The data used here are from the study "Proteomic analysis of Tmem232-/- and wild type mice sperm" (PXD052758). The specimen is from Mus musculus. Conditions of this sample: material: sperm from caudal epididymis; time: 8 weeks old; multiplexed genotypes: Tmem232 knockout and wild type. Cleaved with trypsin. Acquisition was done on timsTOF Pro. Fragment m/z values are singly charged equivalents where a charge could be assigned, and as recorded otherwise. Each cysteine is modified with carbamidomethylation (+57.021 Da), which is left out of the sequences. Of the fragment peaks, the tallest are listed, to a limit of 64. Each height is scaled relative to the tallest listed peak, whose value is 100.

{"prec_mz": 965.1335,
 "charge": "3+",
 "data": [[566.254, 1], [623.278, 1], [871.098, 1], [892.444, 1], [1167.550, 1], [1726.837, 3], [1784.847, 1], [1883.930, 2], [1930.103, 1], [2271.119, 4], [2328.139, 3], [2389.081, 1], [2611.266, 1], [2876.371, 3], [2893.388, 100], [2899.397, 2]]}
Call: GPEGPQGPPGHVGPPGPDECEILDIIMK
Est. probability: 0.60
Also possible: none
Peak identities: 566.254 b6, 623.278 b7, 892.444 y16++, 1167.550 b13, 1726.837 y15, 2271.119 y21, 2328.139 y22, 2893.388 prec